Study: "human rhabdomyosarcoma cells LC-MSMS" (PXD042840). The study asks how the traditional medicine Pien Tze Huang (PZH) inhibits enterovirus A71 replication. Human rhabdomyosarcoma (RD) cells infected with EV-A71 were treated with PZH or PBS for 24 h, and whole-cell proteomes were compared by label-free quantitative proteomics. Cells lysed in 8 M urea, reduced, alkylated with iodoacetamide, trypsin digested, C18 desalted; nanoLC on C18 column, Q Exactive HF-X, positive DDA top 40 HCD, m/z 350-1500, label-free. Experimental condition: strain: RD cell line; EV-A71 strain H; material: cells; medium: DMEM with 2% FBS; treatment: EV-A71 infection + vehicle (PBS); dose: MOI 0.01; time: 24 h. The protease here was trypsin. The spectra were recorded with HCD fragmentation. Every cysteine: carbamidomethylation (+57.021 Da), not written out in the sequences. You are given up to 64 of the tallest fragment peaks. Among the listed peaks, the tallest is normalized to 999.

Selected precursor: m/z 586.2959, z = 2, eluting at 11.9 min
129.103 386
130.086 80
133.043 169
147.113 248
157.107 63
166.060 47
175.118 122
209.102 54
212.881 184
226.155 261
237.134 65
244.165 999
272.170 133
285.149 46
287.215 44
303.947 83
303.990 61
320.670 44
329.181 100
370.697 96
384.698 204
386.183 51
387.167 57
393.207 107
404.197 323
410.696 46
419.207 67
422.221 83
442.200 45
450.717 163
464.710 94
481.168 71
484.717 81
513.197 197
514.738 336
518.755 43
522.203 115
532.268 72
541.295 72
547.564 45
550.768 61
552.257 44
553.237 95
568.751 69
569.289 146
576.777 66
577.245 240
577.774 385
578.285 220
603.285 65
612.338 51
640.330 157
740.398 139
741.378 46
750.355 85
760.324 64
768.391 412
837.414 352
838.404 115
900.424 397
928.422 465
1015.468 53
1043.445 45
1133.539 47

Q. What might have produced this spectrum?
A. RGHAFAQCPK, 99%

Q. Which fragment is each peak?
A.
| m/z | ion |
|---|---|
| 147.113 | y1 |
| 244.165 | y2 |
| 404.197 | y3 |
| 603.285 | y5 |
| 750.355 | y6 |
| 1015.468 | y9 |
| 422.221 | b4 |
| 569.289 | b5 |
| 285.149 | b5++ |
| 640.330 | b6 |
| 320.670 | b6++ |
| 768.391 | b7 |
| 384.698 | b7++ |
| 928.422 | b8 |
| 464.710 | b8++ |
| 129.103 | y1-H2O |
| 130.086 | y1-NH3 |
| 226.155 | y2-H2O |
| 386.183 | y3-H2O |
| 387.167 | y3-NH3 |
| 552.257 | b5-NH3 |
| 541.295 | a5 |
| 612.338 | a6 |
| 740.398 | a7 |
| 900.424 | a8 |
| 577.774 | precursor-NH3++ |
| 209.102 | internal-HA |
| 133.043 | immonium C(cam) |

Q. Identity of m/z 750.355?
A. m/z 750.355 = y6; the last 6 residues (FAQCPK), charge 1+.

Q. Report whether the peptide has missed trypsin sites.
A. 1 in total, after R1.

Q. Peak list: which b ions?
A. b4, b5, b6, b7 and b8.

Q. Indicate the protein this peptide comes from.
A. Zinc finger CCHC domain-containing protein 3 (ZCCHC3, Q9NUD5), residues 378 to 387.